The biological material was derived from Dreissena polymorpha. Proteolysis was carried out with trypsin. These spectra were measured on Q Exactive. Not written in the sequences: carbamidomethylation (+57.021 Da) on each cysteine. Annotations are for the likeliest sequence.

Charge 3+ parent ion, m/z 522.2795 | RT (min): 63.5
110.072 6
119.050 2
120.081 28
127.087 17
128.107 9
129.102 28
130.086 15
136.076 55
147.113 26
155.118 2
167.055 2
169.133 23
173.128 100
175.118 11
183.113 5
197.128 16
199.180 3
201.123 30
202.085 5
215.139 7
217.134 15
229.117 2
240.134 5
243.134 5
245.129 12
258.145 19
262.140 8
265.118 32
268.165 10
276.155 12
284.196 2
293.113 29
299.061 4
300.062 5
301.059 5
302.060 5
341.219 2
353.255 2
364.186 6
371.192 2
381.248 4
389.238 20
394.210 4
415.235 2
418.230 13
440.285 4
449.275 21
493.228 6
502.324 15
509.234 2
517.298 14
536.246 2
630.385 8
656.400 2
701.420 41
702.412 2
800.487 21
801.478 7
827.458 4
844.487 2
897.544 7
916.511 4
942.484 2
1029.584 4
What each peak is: y(1) (147.113), y(2) (276.155), y(3) (389.238), y(4) (502.324), y(7) (844.487), b(2) (201.123), b(3) (364.186), b(4) (493.228), y(1)-18 (129.102), y(1)-17 (130.086), y(2)-18 (258.145), y(5)-17 (656.400), y(7)-17 (827.458), y(8)-17 (942.484), b(2)-18 (183.113), a(2) (173.128), int(EL-28) (215.139), int(LD) (229.117), int(EL) (243.134), int(YE-28) (265.118), int(YE) (293.113), imm(Y) (136.076)
First choice: TVYELDGNK[+43.0058]LLEK
Match probability: 0.90
Calculated mass: 1563.8144 Da | Matched intensity: 54% | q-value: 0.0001 | Protein: Uncharacterized protein (DPMN_194090, A0A9D3Y3I4) | Location: 90-102 | Species: Dreissena polymorpha | Precursor neutral mass: 1563.817 Da | Residues whose order the peaks leave open: T1-V2, L5-D6, G7-K9